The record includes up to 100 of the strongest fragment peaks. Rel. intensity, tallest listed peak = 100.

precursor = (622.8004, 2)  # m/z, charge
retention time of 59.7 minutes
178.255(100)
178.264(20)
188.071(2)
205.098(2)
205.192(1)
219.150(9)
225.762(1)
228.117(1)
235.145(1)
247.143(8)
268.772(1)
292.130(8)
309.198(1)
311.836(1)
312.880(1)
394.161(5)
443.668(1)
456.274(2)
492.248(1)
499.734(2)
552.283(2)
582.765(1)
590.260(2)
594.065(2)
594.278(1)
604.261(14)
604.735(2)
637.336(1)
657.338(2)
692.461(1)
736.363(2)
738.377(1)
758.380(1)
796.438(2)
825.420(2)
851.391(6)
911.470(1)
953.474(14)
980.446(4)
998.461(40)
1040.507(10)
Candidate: FVFDKTSQSW, near certain
Modifications: none
Chemical formula: C59H81N13O17
Calculated mass: 1243.5873 Da
Matched intensity: 40%
Backbone bonds with an ion: 8 of 9
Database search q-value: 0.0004
Taxon: Homo sapiens
Neutral mass: 1243.586 Da
Order not shown by the fragments: F1-V2
What each peak is:
- 205.098: y1 +W
- 292.130: y2 +S
- 736.363: y6
- 851.391: y7 +D
- 998.461: y8 +F
- 499.734: y8^2
- 247.143: b2 +FV
- 637.336: b5 +FDK
- 738.377: b6 +T
- 825.420: b7 +S
- 953.474: b8 +Q
- 1040.507: b9 +S
- 590.260: y5-H2O
- 980.446: y8-H2O
- 219.150: a2
- 492.248: FDKT internal

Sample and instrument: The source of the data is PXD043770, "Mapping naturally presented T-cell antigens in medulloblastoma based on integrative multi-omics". Sample source (organism): Homo sapiens. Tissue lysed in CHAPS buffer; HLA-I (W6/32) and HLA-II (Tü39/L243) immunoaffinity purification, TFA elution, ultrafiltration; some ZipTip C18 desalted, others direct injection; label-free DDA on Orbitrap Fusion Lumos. Sample conditions: material: brain tumor tissue; clinical group: medulloblastoma; extract: HLA class I immunoprecipitation (W6/32). No digest: the peptides were measured without adding a protease. The fragmentation method was CID, and the measurements were made on Orbitrap Fusion Lumos.